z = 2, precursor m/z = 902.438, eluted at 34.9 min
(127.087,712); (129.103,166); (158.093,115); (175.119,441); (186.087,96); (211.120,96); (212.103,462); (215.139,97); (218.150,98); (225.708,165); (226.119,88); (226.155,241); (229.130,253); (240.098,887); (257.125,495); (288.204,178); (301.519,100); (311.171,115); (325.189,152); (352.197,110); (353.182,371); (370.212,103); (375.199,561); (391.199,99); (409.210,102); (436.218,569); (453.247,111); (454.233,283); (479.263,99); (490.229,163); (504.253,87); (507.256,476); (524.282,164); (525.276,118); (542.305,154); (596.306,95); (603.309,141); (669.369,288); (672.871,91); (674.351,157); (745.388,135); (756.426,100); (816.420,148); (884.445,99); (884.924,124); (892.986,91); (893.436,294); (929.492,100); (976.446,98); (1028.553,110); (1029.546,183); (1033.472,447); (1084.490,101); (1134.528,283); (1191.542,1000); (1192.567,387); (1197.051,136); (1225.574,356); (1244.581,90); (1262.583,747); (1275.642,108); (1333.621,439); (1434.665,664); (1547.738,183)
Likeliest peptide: no reliable match

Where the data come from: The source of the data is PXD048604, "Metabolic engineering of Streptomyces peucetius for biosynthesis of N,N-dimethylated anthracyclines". Organism(s): Streptomyces peucetius subsp. caesius. Proteins were digested with trypsin. Tandem mass spectra were obtained on Q Exactive HF by means of HCD fragmentation.